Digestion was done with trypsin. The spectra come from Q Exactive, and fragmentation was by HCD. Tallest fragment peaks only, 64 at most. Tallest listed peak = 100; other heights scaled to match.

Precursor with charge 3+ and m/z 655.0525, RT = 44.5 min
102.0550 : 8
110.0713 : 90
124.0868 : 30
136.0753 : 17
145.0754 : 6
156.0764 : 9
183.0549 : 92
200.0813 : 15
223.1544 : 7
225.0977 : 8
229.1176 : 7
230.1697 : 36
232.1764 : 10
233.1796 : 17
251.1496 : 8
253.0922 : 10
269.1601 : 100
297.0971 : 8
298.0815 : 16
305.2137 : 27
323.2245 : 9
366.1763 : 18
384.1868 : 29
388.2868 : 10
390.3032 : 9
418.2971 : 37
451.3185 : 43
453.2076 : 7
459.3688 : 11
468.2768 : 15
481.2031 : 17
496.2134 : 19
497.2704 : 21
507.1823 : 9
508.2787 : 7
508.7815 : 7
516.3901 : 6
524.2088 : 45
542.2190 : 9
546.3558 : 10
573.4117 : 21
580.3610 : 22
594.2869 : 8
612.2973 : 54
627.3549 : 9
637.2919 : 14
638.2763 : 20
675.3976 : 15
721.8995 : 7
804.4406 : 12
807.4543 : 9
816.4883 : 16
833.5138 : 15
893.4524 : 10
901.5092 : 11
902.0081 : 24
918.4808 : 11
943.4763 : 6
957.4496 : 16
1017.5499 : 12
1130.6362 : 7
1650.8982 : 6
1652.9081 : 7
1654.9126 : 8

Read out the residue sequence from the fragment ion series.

The uncharged mass of the precursor at m/z 655.0525 (3+) is 1962.136 Da.

y series, C-terminal residue first, counted from water plus a proton (19.018):
y1 451.3185: +432.3007 = K(+304.21)
y2 580.3610: +129.0425 = E
y4 833.5138: +253.1528 = a mass that would fit P + R
From the last y ion to the whole peptide (MH+): 1129.63 = residues not identified by this step

b ladder, starting at 1.007 for a proton, read from the N-terminus:
b1 418.2971: +417.2898 = L/I with the terminal +304.21
b2 546.3558: +128.0587 = Q
b3 675.3976: +129.0418 = E
b4 804.4406: +129.0430 = E
b5 918.4808: +114.0402 = N
b6 1017.5499: +99.0691 = V
b7 1130.6362: +113.0863 = L/I

Partial sequence: [TMTpro]-LQEENVL(253.1528 Da)EK[TMTpro]. Leu and Ile weigh the same, so both are written L.

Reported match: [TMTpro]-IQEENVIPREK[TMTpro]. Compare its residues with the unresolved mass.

PR weighs 253.154, for the gap of 253.1528.
The whole peptide comes to 1962.140 Da, against 1962.136 measured.

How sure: high, 99%
Labelled peaks:
y1 451.3185
b1 418.2971
whole tag 305.2137
y2 580.3610
y4-NH3 816.4883
b3 675.3976
y4 833.5138
b4 804.4406
b6 1017.5499
b5 918.4808
b2 546.3558
a1 390.3032
imm. E 102.0550
b7 1130.6362